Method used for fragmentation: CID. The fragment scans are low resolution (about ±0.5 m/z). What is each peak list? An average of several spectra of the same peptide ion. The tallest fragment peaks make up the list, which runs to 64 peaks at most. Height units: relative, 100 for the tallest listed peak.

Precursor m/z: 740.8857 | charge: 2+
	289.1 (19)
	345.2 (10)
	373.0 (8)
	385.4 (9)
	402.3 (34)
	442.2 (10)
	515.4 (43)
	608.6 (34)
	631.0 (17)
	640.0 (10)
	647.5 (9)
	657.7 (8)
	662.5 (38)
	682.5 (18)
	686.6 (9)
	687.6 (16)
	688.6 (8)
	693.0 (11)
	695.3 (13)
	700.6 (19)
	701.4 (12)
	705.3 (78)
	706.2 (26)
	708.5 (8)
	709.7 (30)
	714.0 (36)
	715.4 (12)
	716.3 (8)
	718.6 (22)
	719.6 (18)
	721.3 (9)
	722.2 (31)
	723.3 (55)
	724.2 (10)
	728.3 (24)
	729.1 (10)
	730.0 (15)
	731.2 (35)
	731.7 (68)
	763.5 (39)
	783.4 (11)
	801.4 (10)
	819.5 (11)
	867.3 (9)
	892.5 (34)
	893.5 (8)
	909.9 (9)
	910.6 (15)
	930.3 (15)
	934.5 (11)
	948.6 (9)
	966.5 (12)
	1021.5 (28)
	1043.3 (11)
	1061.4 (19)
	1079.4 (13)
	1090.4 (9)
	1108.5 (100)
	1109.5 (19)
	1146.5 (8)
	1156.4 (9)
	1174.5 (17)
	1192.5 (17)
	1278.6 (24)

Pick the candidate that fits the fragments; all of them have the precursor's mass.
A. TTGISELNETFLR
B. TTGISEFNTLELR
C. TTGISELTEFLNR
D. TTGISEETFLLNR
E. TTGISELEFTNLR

Candidate D, TTGISEETFLLNR. Ion matches (b and y): 6 for A, 7 for B, 10 for C, 16 for D and 8 for E.

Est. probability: 99%
Annotated peaks: 289.1 (y_2), 345.2 (a_4), 402.3 (y_3), 442.2 (b_5-H2O), 515.4 (y_4), 640.0 (y_11 2+), 662.5 (y_5), 731.7 (precursor-H2O 2+), 763.5 (y_6), 801.4 (b_8-H2O), 819.5 (b_8), 892.5 (y_7), 893.5 (y_7 M+1), 948.6 (b_9-H2O), 966.5 (b_9), 1021.5 (y_8), 1061.4 (b_10-H2O), 1079.4 (b_10), 1108.5 (y_9), 1109.5 (y_9 M+1), 1174.5 (b_11-H2O), 1192.5 (b_11), 1278.6 (y_11)